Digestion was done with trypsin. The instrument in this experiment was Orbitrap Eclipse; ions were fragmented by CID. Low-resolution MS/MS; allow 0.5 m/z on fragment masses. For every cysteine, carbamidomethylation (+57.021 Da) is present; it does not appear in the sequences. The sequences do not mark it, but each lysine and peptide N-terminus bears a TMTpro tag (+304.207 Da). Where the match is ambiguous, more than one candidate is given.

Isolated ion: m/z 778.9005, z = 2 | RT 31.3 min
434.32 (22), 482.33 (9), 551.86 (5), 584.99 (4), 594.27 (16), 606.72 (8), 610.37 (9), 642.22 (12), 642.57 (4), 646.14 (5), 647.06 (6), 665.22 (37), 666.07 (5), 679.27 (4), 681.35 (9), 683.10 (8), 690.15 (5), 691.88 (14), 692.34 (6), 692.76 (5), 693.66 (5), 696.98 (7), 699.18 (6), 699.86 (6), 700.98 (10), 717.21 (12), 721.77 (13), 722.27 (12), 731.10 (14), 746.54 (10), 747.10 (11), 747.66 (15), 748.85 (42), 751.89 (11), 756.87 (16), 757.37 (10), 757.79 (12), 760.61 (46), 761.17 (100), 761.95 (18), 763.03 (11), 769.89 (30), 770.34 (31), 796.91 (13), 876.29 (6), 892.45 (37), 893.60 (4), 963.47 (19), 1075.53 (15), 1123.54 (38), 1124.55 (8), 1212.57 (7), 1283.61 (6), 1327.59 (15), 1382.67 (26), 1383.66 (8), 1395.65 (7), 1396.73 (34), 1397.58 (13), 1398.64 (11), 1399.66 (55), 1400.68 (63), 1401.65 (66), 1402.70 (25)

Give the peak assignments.
434.32 [b1], 482.33 [y4], 594.27 [b2], 610.37 [y5], 665.22 [b3], 666.07 [b3 isotope], 681.35 [y6], 691.88 [b10++], 770.34 [prec-H2O++], 876.29 [b5], 892.45 [y8], 893.60 [y8 isotope], 963.47 [y9], 1075.53 [b7], 1123.54 [y10], 1124.55 [y10 isotope], 1212.57 [b8], 1283.61 [b9], 1382.67 [b10], 1383.66 [b10 isotope]

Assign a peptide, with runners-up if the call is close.
ECAPNAQHAVR
Confidence: 99%

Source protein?
NADH dehydrogenase (KY5_3851c, A0A291QAY0), residues 340 to 350.

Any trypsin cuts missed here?
Missed cleavages: none.